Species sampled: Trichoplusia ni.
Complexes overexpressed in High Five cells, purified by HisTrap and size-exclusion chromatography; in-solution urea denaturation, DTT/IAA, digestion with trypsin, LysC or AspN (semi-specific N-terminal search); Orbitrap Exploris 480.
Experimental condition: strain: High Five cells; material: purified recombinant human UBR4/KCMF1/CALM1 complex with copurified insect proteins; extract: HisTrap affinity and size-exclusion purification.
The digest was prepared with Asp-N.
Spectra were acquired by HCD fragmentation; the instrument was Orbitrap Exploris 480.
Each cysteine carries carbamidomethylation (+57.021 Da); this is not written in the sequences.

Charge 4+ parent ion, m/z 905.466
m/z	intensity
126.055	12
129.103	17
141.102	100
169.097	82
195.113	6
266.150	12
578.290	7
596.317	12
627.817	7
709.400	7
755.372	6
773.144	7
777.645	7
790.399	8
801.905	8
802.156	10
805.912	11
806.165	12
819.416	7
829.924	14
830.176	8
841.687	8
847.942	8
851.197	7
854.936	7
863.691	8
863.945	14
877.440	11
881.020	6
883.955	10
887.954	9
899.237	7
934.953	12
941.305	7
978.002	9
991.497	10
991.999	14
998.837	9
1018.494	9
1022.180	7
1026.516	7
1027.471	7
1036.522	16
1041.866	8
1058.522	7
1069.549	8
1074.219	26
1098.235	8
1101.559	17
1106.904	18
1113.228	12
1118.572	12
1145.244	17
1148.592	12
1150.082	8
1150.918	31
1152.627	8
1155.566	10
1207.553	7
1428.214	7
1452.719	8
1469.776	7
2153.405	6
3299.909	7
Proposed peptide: APPPEYDKEPKAPDKSATNISTEDSKLIHNLVN
ID confidence: 0.90
Modifications: none
Elemental formula: C158H252N42O55
Theoretical neutral mass: 3617.8213 Da
Intensity explained: 37%
Cleavages seen: 8 of 32
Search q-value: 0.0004
Measured neutral mass: 3617.835 Da
Fragment assignments:
- a2, 141.102
- b2, 169.097
- b3, 266.150
- y5, 596.317
- y6, 709.400
- b9, 1027.471
- y30^3, 1118.572
- y21^2, 1148.592
- y31^3, 1150.918
- y10, 1152.627
- y13-NH3, 1452.719
- y13, 1469.776